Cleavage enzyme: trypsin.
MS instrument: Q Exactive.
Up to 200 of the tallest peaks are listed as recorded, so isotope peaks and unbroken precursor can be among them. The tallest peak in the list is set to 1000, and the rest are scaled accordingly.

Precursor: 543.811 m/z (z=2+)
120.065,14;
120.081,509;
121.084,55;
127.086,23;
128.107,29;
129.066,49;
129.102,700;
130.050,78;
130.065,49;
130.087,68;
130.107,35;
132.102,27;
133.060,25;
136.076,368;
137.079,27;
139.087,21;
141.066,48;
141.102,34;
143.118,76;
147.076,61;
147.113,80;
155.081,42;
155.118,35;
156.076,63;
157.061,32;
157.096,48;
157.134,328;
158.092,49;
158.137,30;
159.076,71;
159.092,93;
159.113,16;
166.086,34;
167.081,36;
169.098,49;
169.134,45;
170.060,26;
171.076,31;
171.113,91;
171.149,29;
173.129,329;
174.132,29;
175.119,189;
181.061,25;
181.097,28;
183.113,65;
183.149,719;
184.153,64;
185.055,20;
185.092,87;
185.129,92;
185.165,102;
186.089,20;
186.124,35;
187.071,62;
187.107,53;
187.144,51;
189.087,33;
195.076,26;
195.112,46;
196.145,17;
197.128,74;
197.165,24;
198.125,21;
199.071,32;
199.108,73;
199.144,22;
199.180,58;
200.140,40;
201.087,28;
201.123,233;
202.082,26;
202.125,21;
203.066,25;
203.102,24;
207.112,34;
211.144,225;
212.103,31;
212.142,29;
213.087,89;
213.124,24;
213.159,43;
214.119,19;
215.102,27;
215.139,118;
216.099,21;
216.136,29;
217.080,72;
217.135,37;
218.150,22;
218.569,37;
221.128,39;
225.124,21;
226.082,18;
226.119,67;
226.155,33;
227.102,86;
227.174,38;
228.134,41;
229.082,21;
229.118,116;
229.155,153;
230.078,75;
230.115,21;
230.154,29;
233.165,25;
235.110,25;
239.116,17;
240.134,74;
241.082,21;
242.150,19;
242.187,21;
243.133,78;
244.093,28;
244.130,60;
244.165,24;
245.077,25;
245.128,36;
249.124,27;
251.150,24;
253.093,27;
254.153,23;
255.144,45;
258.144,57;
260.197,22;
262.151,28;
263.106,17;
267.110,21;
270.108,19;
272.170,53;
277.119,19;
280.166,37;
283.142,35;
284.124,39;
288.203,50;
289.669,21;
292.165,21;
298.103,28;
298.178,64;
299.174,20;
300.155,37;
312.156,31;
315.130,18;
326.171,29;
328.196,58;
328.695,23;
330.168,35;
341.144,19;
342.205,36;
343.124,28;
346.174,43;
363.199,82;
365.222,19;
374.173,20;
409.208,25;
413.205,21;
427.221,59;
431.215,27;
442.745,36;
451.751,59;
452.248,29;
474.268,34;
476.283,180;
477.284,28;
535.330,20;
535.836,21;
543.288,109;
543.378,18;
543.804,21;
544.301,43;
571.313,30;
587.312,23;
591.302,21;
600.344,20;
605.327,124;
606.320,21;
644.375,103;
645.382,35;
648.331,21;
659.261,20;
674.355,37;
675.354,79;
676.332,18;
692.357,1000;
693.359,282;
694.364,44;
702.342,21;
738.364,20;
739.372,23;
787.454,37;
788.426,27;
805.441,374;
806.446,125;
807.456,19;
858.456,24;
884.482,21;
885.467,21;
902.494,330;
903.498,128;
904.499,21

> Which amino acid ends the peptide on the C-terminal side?
R, that is, arginine.

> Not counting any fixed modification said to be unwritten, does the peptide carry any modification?
No, none to report.

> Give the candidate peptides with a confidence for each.
AIPLSEITSR (prob. 0.99)

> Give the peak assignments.
157.134 (a2), 158.092 (y1-NH3), 158.137 (a2 13C), 175.119 (y1), 185.129 (b2), 245.128 (y2-NH3), 262.151 (y2), 280.166 (int(PLS-H2O)), 298.178 (int(PLS)), 312.156 (int(LSE-H2O)), 330.168 (int(LSE)), 346.174 (y3-NH3), 363.199 (y3), 427.221 (int(PLSE)), 431.215 (int(SEIT)), 442.745 (y8-H2O^2), 451.751 (y8^2), 452.248 (y8^2 13C), 476.283 (y4), 477.284 (y4 13C), 587.312 (y5-H2O), 605.327 (y5), 692.357 (y6), 693.359 (y6 13C), 694.364 (y6 13C2), 805.441 (y7), 806.446 (y7 13C), 807.456 (y7 13C2), 884.482 (y8-H2O), 885.467 (y8-NH3), 902.494 (y8), 903.498 (y8 13C), 904.499 (y8 13C2)

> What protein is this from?
N-terminal nucleophile aminohydrolase (CC77DRAFT_1054867, A0A177D4F5, Alternaria alternata), residues 102 to 111; it is shared, with other genes numbering 1.

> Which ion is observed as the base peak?
Assignment for m/z 692.357: y6, i.e. the last 6 residues (SEITSR), charge 1+.

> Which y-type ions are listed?
y1, y2, y3, y4, y5, y6, y7 and y8.